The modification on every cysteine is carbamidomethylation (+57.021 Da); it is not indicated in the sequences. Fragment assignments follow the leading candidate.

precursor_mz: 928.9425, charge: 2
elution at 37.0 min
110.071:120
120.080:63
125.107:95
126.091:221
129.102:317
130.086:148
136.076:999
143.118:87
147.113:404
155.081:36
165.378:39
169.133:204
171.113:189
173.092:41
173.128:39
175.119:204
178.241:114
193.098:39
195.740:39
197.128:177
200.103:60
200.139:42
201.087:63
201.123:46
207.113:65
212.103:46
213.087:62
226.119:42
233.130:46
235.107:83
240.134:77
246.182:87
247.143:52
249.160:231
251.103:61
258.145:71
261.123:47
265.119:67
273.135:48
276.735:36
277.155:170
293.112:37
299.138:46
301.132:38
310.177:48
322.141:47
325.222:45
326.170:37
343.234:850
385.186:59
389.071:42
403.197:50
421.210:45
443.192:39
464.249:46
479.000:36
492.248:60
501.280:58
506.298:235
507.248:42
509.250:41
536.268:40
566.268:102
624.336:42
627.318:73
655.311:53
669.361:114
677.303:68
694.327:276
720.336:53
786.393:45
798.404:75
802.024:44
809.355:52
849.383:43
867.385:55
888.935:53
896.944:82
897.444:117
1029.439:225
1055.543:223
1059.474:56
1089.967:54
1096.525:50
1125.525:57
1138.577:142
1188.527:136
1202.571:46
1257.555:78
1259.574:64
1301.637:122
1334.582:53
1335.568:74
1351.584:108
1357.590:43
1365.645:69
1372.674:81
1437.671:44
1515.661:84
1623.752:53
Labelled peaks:
147.113 y(1)
246.182 y(2)
343.234 y(3)
506.298 y(4)
669.361 y(5)
798.404 y(6)
1055.543 y(9)
1202.571 y(10)
1365.645 y(11)
171.113 b(1)
258.145 b(2)
421.210 b(3)
492.248 b(4)
655.311 b(5)
1059.474 b(9)
1188.527 b(10)
1351.584 b(11)
129.102 y(1)-H2O
130.086 y(1)-NH3
325.222 y(3)-H2O
1138.577 y(10)-CH4SO
1301.637 y(11)-CH4SO
1372.674 y(12)-CH4SO
240.134 b(2)-H2O
403.197 b(3)-H2O
143.118 a(1)
464.249 a(4)
627.318 a(5)
896.944 prec-CH4SO^2+
169.133 int PV-CO
173.128 int SI-CO
197.128 int PV
201.123 int SI
207.113 int YA-CO
233.130 int YP-CO
235.107 int YA
251.103 int SY
261.123 int YP
265.119 int EY-CO
293.112 int EY
322.141 int SYA
136.076 imm. Y
897.444 prec-CH4SO^2+ isotope
Peptide candidates:
* [Acetyl]-KSYAYM[Oxidation]GSIEYYPVK (probable)
Modified residues: acetylation on the N-terminus and oxidation on M6 | Precursor mass error: +0.1 ppm | Matched intensity: 60% | Bonds covered: 12 of 14 | Measured neutral mass: 1855.870 Da | Order not fixed by the main ion series: G7-I9

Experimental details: The analysed material came from Prevotella intermedia ATCC 25611 = DSM 20706. Recorded for this sample: strain: ATCC 25611; medium: brain-heart infusion and tryptic soy broth with hemin, vitamin K and cysteine; time: 24 h growth. Digestion protease: trypsin. The spectra were recorded on Orbitrap Fusion Lumos.